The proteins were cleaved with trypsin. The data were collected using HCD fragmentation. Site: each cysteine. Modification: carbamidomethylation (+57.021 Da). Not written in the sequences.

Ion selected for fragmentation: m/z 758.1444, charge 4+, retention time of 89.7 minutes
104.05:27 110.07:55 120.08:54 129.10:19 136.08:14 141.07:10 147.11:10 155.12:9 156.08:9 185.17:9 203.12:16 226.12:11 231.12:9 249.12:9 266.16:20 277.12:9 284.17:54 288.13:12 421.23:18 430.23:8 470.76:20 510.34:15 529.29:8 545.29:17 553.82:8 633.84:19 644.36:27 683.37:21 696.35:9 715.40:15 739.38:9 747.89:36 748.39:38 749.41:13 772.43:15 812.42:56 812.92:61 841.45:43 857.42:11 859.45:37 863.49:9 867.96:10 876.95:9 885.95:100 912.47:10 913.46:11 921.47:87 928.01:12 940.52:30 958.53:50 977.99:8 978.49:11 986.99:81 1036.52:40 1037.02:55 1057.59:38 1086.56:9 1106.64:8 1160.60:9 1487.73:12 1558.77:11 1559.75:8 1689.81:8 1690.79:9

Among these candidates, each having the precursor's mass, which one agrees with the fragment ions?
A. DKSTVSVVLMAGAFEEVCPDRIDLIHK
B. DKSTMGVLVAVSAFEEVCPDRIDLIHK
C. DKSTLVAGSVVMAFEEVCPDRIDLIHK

Candidate C, DKSTLVAGSVVMAFEEVCPDRIDLIHK. b and y ions matched: 11 for A, 11 for B and 21 for C.

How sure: firm, 99%
Assignments: y1 at 147.11, y2 at 284.17, y4 at 510.34, y9 at 1106.64, y9++ at 553.82, y10++ at 633.84, y11++ at 683.37, y12++ at 747.89, y13++ at 812.42, y14++ at 885.95, y15++ at 921.47, y16++ at 986.99, y17++ at 1036.52, b5 at 545.29, b6 at 644.36, b7 at 715.40, b8 at 772.43, b9 at 859.45, b9++ at 430.23, b10 at 958.53, b11 at 1057.59, y1-H2O at 129.10, y2-H2O at 266.16, y12-NH3++ at 739.38, y14-H2O++ at 876.95, y15-H2O++ at 912.47, y16-H2O++ at 977.99, b2-H2O at 226.12, b9-H2O at 841.45, b9-H2O++ at 421.23, b10-H2O at 940.52, b10-H2O++ at 470.76, int(VM-CO) at 203.12, int(VM) at 231.12, int(FE-CO) at 249.12, int(FE) at 277.12, M immonium at 104.05, H immonium at 110.07, F immonium at 120.08, y12++ isotope at 748.39, y13++ isotope at 812.92, y16-H2O++ isotope at 978.49, y17++ isotope at 1037.02